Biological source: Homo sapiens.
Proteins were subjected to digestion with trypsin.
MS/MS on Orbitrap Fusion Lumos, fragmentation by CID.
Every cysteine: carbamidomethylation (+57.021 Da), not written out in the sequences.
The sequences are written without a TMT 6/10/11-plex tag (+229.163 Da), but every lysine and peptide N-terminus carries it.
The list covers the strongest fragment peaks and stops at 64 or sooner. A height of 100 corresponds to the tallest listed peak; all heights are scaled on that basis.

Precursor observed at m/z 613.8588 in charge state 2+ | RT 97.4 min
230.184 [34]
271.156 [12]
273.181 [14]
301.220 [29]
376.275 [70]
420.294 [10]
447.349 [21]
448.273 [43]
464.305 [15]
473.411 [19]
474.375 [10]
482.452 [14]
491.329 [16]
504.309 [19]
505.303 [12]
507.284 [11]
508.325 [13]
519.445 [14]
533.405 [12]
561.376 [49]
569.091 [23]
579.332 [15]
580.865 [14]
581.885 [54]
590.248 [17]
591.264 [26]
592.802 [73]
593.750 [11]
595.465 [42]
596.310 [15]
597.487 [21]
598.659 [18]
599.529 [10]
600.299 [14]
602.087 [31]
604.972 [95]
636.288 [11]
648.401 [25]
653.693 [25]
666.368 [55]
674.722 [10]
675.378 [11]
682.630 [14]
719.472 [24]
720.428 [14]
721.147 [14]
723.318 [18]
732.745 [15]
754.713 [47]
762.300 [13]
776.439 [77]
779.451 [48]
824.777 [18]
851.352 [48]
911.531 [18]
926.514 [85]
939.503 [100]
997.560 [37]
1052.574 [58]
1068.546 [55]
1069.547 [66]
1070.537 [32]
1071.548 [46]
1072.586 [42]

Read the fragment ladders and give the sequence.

Precursor: m/z 613.8588; charge: 2+; neutral mass: 1225.703 Da.

The y-ion series, read from the C-terminus, with a start of 19.018 (water plus a proton):
y? 579.332: +560.314 = a gap, not read here
y? 666.368: +87.036 = S
y? 779.451: +113.083 = L/I
y? 926.514: +147.063 = F
From the final y ion to the whole peptide (MH+): 300.20 = A with the terminal +229.16

The b ions, taken from the N-terminus, build up from a proton (1.007):
b1 301.220: +300.213 = A with the terminal +229.16
b2 448.273: +147.053 = F
b3 561.376: +113.103 = L/I
b4 648.401: +87.025 = S
b? 939.503: +291.102 = possibly Q + Y
b? 1052.574: +113.071 = L/I
Last b -> MH+ - H2O (whole peptide): 156.13 = R

Combined: AFLS<gap 291.102>LR. These steps give only the mass of each gap. I and L are not distinguished.

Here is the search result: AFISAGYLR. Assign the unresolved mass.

- AGY: calculated 291.122, observed 291.102
The whole peptide comes to 1225.702 Da, against 1225.703 measured.

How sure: 99%
Peaks accounted for: y5 (579.332); y6 (666.368); y7 (779.451); y8 (926.514); b1 (301.220); b2 (448.273); b3 (561.376); b4 (648.401); b6 (776.439); b7 (939.503); b8 (1052.574); a2 (420.294); a7 (911.531)